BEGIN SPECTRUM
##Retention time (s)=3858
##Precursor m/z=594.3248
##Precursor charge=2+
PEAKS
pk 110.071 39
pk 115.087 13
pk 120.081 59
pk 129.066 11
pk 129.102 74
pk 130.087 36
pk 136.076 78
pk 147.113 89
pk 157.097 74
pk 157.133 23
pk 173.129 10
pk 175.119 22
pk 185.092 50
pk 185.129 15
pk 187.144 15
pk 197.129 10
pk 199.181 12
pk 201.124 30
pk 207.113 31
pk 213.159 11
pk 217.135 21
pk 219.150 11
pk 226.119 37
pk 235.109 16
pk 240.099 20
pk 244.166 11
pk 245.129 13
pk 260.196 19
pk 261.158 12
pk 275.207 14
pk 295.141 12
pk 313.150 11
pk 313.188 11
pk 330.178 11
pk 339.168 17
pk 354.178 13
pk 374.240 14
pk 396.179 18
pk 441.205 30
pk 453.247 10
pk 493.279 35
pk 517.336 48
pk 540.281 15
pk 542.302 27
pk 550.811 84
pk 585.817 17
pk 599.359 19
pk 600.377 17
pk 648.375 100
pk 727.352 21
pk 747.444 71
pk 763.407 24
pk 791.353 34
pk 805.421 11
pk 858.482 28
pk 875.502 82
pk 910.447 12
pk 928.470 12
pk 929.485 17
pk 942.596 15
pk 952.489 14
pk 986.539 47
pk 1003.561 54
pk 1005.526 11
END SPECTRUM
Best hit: SPQQVMGSLIK
Assignment confidence: 99%
Mods: none; Monoisotopic mass: 1186.6380 Da; Precursor mass error: -2.5 ppm; Share of listed intensity explained: 61%; Cleavages seen: 8 of 10; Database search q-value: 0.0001; Protein: Cytosolic iron-sulfur assembly component 3 (Ciao3, Q5BK18); Organism: Rattus norvegicus
Identified fragments:
- y1-H2O, 129.10
- y1-NH3, 130.09
- y1, 147.11
- a2, 157.10
- internal SL-CO, 173.13
- b2, 185.09
- internal SL, 201.12
- internal PQ, 226.12
- y2, 260.20
- b3-H2O, 295.14
- b3, 313.15
- internal PQQ, 354.18
- b4, 441.21
- internal PQQV, 453.25
- y9-H2O++, 493.28
- y5, 517.34
- b5, 540.28
- y10-NH3++, 542.30
- y10++, 550.81
- p-NH3++, 585.82
- y6, 648.38
- y7, 747.44
- y8-NH3, 858.48
- y8, 875.50
- b9-H2O, 910.45
- y9-NH3, 986.54
- y9, 1003.56

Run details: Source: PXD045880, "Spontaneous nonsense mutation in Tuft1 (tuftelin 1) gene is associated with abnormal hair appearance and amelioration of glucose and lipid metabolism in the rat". In terms of species, the sample is from Rattus norvegicus. Sample details: strain: BXH6 recombinant inbred; material: liver; genotype: wild type. Digestion enzyme: trypsin. MS/MS on Orbitrap Exploris 480, fragmentation by HCD.